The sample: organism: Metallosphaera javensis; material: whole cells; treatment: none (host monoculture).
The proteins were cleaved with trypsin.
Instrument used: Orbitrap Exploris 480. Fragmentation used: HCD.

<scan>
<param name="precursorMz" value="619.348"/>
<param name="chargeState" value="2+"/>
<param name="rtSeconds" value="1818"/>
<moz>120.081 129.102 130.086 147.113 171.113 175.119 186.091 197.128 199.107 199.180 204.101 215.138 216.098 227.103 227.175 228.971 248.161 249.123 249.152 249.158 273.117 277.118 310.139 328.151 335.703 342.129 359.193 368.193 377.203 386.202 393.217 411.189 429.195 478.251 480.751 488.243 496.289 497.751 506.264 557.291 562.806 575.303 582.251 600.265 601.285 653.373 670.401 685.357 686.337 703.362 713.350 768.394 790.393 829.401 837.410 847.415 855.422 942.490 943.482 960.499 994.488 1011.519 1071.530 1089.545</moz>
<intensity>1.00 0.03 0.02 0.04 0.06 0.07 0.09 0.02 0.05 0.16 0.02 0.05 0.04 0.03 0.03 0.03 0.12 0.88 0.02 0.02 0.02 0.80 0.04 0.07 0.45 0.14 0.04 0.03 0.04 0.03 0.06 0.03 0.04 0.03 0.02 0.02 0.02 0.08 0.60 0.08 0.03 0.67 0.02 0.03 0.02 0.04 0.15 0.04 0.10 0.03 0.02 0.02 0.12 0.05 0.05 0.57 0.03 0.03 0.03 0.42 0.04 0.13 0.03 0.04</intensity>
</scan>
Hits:
1. LIPEDPELRR (confident, 98%)
PTMs: none; Calculated mass: 1236.6826 Da; Neutral mass: 1236.681 Da
Marked peaks:
m/z 175.12: y1
m/z 199.18: a2
m/z 227.18: b2
m/z 335.70: y5++
m/z 342.13: int(PED)
m/z 393.22: y6++
m/z 496.29: int(PELR)
m/z 497.75: y8-NH3++
m/z 506.26: y8++
m/z 562.81: y9++
m/z 653.37: y5-NH3
m/z 670.40: y5
m/z 768.39: y6-NH3
m/z 994.49: y8-NH3
m/z 1011.52: y8
Looks chimeric with: FEIGSQPTETK [z=2] - y1 147.11, y2 248.16, b2 277.12, y3 377.20, y4 478.25, y5 575.30, y6 703.36, y7 790.39, y8 847.42, y9 960.50, y10 1089.55